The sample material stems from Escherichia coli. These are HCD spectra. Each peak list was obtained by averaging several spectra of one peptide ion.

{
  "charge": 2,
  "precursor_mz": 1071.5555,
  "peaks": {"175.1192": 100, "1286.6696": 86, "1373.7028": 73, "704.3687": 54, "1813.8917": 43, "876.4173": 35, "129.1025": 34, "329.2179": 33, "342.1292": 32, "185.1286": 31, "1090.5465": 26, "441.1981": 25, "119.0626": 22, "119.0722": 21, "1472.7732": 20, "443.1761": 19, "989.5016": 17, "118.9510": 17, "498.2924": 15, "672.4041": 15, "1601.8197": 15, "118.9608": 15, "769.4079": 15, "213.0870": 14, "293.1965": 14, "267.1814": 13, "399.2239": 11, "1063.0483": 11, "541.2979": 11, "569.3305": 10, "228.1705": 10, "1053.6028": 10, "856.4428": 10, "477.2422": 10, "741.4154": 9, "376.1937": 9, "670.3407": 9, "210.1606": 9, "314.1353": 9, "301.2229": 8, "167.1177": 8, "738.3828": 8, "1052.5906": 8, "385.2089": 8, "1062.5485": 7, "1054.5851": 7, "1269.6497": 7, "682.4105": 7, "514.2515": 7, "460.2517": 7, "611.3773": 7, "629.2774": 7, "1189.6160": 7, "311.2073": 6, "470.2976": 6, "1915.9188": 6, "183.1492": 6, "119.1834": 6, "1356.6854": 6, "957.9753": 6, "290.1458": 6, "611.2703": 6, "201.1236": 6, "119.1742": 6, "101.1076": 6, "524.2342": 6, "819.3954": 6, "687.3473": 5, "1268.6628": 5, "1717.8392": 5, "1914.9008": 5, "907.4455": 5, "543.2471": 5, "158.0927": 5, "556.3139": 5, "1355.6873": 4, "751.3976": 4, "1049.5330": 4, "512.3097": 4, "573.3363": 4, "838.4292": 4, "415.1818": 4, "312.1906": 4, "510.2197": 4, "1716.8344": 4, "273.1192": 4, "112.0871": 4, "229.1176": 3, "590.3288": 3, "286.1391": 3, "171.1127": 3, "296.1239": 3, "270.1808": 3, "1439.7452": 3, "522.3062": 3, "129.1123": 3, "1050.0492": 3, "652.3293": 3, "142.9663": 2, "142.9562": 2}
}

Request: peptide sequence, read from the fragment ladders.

With m/z 1071.5555 and charge 2+, the precursor has a neutral mass of 2141.096 Da.

Take water plus a proton (19.018) as the start and read the y series from the C-terminus:
y1 175.1192: +156.1014 = R
y3 376.1937: +201.0745 = possibly N + S
y4 477.2422: +101.0485 = T
y5 590.3288: +113.0866 = L/I
y6 704.3687: +114.0399 = N
y7 819.3954: +115.0267 = D
y8 876.4173: +57.0219 = G
y9 989.5016: +113.0843 = L/I
y10 1090.5465: +101.0449 = T
y11 1189.6160: +99.0695 = V
y12 1286.6696: +97.0536 = P
y13 1373.7028: +87.0332 = S
y14 1472.7732: +99.0704 = V
y15 1601.8197: +129.0465 = E
y16 1716.8344: +115.0147 = D
y17 1813.8917: +97.0573 = P
Delta mass, final y ion to intact peptide (MH+): 328.21 = unidentified residues

b series, N-terminal residue first, counted from a proton (1.007):
b2 228.1705: +227.1632 = possibly K + V
b3 329.2179: +101.0474 = T
b5 541.2979: +212.0800 = possibly D + P
b6 670.3407: +129.0428 = E
b7 769.4079: +99.0672 = V
b8 856.4428: +87.0349 = S

Combined: <gap 227.1632>TPDEVSPVTLGDNLT<gap 201.0745>R. These steps give only the mass of each gap. Each L may be isoleucine.

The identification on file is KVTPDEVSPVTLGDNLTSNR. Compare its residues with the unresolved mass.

KV weighs 227.163, for the gap of 227.1632.
SN weighs 201.075, for the gap of 201.0745.
The whole peptide comes to 2141.096 Da, against 2141.096 measured.

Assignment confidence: 0.99
Fragment matches:
- a1, 101.1076
- Imm-R-NH3, 112.0871
- Imm-R, 129.1123
- y1-NH3, 158.0927
- internal LG, 171.1127
- y1, 175.1192
- internal VT, 201.1236
- b2-H2O, 210.1606
- internal PD, 213.0870
- b2, 228.1705
- internal EV, 229.1176
- internal LGD, 286.1391
- internal TPD-H2O, 296.1239
- a3, 301.2229
- b3-H2O, 311.2073
- b3-NH3, 312.1906
- internal TPD, 314.1353
- b3, 329.2179
- internal PDE, 342.1292
- y3, 376.1937
- internal SPVT, 385.2089
- internal PDEV, 441.1981
- internal TPDE, 443.1761
- y4, 477.2422
- b5, 541.2979
- y5, 590.3288
- b6-H2O, 652.3293
- b6, 670.3407
- y6, 704.3687
- a7, 741.4154
- b7-H2O, 751.3976
- b7, 769.4079
- y7, 819.3954
- b8-H2O, 838.4292
- b8, 856.4428
- y8, 876.4173
- y17 2+, 907.4455
- y18 2+, 957.9753
- y9, 989.5016
- p-H2O 2+, 1062.5485
- p-NH3 2+, 1063.0483
- y10, 1090.5465
- y11, 1189.6160
- y12-H2O, 1268.6628
- y12-NH3, 1269.6497
- y12, 1286.6696
- y13-H2O, 1355.6873
- y13-NH3, 1356.6854
- y13, 1373.7028
- y14, 1472.7732
- y15, 1601.8197
- y16, 1716.8344
- y16 M+1, 1717.8392
- y17, 1813.8917